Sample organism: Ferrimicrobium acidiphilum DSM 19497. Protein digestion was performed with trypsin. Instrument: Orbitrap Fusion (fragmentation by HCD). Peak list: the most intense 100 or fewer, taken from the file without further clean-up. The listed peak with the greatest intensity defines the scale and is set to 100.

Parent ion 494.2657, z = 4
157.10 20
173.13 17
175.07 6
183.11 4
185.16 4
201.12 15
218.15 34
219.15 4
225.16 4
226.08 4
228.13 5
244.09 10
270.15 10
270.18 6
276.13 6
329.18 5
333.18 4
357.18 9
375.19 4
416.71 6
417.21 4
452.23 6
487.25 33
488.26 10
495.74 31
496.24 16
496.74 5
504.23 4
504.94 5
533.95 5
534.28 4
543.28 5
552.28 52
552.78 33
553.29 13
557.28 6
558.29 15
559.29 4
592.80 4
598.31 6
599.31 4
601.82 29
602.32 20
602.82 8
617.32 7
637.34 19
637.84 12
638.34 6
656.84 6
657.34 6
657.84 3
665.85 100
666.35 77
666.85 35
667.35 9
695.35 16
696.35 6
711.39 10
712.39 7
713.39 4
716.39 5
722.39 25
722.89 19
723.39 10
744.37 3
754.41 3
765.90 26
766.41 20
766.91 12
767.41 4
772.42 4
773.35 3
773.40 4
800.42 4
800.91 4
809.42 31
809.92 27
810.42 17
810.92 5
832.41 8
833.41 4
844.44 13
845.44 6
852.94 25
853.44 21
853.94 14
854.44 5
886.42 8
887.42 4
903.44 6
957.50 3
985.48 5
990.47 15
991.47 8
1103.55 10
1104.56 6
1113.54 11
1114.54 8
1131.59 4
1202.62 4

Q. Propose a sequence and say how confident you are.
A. GVLSSSLGAVLSAHHAPGN[+0.9840]AK, probability 99%

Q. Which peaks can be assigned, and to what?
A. 157.10 -> b2+, 175.07 -> SS internal, 201.12 -> y2-NH3+, 218.15 -> y2+, 219.15 -> y2+ isotope, 228.13 -> GAV internal, 244.09 -> GN[+0.9840]A internal, 270.18 -> b3+, 329.18 -> SLGA internal, 333.18 -> y3+, 375.19 -> LSSS internal, 416.71 -> y8++, 417.21 -> y8++ isotope, 452.23 -> y9++, 487.25 -> y5+, 488.26 -> y5+ isotope, 543.28 -> y11-H2O++, 552.28 -> y11++, 552.78 -> y11++ isotope, 553.29 -> y11++ 2nd isotope, 558.29 -> y6+, 559.29 -> y6+ isotope, 601.82 -> y12++, 602.32 -> y12++ isotope, 602.82 -> y12++ 2nd isotope, 637.34 -> y13++, 637.84 -> y13++ isotope, 638.34 -> y13++ 2nd isotope, 656.84 -> y14-H2O++, 657.34 -> y14-H2O++ isotope, 657.84 -> y14-H2O++ 2nd isotope, 665.85 -> y14++, 666.35 -> y14++ isotope, 666.85 -> y14++ 2nd isotope, 667.35 -> y14++ 3rd isotope, 695.35 -> y7+, 696.35 -> y7+ isotope, 722.39 -> y15++, 722.89 -> y15++ isotope, 723.39 -> y15++ 2nd isotope, 754.41 -> b9-H2O+, 765.90 -> y16++, 766.41 -> y16++ isotope, 766.91 -> y16++ 2nd isotope, 767.41 -> y16++ 3rd isotope, 772.42 -> b9+, 800.42 -> y17-H2O++, 800.91 -> y17-H2O++ isotope, 809.42 -> y17++, 809.92 -> y17++ isotope, 810.42 -> y17++ 2nd isotope, 810.92 -> y17++ 3rd isotope, 832.41 -> y8+, 833.41 -> y8+ isotope, 852.94 -> y18++, 853.44 -> y18++ isotope, 853.94 -> y18++ 2nd isotope, 854.44 -> y18++ 3rd isotope, 886.42 -> y9-NH3+, 887.42 -> y9-NH3+ isotope, 903.44 -> y9+, 990.47 -> y10+, 991.47 -> y10+ isotope, 1103.55 -> y11+, 1104.56 -> y11+ isotope, 1202.62 -> y12+